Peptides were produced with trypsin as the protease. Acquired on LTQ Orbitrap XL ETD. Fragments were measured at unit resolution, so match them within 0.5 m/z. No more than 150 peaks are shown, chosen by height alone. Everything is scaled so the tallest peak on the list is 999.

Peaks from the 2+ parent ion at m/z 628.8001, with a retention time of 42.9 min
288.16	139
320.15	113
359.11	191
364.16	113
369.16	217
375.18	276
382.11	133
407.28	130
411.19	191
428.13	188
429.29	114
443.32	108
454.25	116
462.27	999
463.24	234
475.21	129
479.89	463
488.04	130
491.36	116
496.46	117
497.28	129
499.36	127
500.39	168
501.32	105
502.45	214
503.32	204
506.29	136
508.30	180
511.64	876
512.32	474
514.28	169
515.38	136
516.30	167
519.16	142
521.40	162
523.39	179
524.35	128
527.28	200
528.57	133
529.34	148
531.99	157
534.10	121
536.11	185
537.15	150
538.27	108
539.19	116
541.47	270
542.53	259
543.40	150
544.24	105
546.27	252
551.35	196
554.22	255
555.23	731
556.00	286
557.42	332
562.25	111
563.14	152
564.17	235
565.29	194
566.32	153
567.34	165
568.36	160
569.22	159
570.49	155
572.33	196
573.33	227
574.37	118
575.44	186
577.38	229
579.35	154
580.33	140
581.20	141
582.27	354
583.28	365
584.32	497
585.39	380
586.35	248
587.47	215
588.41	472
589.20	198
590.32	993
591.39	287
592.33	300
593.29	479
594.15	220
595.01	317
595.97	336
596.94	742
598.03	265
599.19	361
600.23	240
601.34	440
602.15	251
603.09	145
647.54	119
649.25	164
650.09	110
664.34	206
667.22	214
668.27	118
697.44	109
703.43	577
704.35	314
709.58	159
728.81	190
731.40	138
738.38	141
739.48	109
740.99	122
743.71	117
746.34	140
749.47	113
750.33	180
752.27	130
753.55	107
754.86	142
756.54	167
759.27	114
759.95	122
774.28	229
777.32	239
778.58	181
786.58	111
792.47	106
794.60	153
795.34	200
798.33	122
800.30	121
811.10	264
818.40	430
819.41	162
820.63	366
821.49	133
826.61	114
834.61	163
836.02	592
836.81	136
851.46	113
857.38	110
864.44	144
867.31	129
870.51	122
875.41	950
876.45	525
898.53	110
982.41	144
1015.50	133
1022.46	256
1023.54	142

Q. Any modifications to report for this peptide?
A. Yes (oxidation on M3).

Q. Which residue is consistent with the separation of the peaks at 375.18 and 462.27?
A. Taking the difference yields 87.09, in agreement with serine (S), residue mass 87.03.

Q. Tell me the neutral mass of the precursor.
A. That works out to 1255.586 Da: (m/z − 1.00728) × 2.

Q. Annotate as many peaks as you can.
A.
- 288.16: y2
- 375.18: y3
- 462.27: y4
- 590.32: y5
- 703.43: y6
- 818.40: y7
- 875.41: y8
- 1022.46: y9
- 511.64: y9^2
- 555.23: y10^2
- 382.11: b3
- 554.22: b5
- 667.22: b6
- 795.34: b7
- 364.16: b3-H2O
- 649.25: b6-H2O
- 777.32: b7-H2O
- 411.19: a4
- 463.24: y4 iso1
- 591.39: y5 iso1
- 668.27: b6 iso1
- 704.35: y6 iso1
- 819.41: y7 iso1
- 876.45: y8 iso1
- 1023.54: y9 iso1

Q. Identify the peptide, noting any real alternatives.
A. FSM[Oxidation]GDLQSSLR
P(correct): 99%